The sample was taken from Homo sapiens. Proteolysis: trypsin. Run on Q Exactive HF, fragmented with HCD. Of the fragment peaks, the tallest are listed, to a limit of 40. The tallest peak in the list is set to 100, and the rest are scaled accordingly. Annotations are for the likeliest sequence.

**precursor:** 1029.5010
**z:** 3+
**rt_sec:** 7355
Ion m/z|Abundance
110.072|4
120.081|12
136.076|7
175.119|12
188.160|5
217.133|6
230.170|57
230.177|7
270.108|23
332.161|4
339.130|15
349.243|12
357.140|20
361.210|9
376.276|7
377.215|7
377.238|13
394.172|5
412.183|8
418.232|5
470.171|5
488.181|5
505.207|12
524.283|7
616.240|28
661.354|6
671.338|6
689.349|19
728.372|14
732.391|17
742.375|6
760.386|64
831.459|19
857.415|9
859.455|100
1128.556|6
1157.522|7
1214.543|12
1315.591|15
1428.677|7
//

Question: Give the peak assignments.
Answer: {"175.119": "y1 +R", "377.215": "y3 +TT", "524.283": "y4 +F", "728.372": "y6 +GF", "857.415": "y7 +E", "1157.522": "y10 +GNE", "1214.543": "y11 +G", "1315.591": "y12 +T", "1428.677": "y13 +I", "361.210": "b1 +[TMT6plex]-M", "418.232": "b2 +G", "689.349": "b5 +PSS", "760.386": "b6 +A", "859.455": "b7 +V", "1128.556": "b10 +PGD", "742.375": "b6-H2O", "661.354": "a5", "732.391": "a6", "831.459": "a7", "270.108": "internal PGD", "357.140": "internal PGDS", "488.181": "internal PGDSM", "616.240": "internal PGDSMQ", "120.081": "immonium F", "230.170": "tag ion"}

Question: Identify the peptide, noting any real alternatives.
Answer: [TMT6plex]-MGPSSAVPGDSMQLAITGGNEEGFFTTR (high)

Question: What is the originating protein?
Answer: Isoform C of Fibulin-1 (FBLN1, P23142-4), residues 606 to 633.